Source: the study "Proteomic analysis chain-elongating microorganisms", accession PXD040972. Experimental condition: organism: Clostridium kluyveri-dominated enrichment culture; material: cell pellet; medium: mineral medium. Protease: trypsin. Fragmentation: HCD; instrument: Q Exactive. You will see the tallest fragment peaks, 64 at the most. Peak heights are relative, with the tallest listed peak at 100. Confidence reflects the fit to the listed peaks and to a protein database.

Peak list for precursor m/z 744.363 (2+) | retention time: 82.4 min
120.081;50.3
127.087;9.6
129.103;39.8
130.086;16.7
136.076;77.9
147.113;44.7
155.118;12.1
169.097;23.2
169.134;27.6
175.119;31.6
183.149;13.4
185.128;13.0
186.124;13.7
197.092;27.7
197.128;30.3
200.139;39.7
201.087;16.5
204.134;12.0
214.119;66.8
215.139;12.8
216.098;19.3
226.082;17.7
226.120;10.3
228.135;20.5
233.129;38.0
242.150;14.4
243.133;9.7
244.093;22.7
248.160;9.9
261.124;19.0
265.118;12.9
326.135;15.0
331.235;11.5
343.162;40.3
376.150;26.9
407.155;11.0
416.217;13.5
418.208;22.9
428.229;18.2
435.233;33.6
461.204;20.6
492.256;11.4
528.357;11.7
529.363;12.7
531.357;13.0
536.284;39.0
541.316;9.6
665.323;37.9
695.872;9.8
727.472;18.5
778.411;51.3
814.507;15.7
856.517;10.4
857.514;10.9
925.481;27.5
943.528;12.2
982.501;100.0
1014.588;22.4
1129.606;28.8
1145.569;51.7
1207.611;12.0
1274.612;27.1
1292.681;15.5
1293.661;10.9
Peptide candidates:
* VNEYGFIETPYR (secure)
Modified residues: none | Formula: C69H98N16O21 | Calculated monoisotopic mass: 1486.7092 Da | Matched intensity: 56% | Bond coverage: 9 of 11
Marked peaks:
imm F: 120.081
imm Y: 136.076
y1+: 175.119
a2+: 186.124
b2-NH3+: 197.092
b2+: 214.119
IE-CO internal: 215.139
NE-CO internal: 216.098
NE-H2O internal: 226.082
PY-CO internal: 233.129
IE internal: 243.133
NE internal: 244.093
PY internal: 261.124
b3-NH3+: 326.135
b3+: 343.162
NEY internal: 407.155
y3-NH3+: 418.208
y3+: 435.233
y4+: 536.284
y5+: 665.323
y6+: 778.411
y7+: 925.481
y8+: 982.501
y9+: 1145.569
y10+: 1274.612
Further peaks fit a co-eluting peptide: VPYDAESPVSIALK, 2+, precursor 744.90. Ions: y1+ 147.113, b2+ 197.128, y3+ 331.235, y7+ 727.472, y8+ 814.507, y10+ 1014.588, y11+ 1129.606, y12+ 1292.681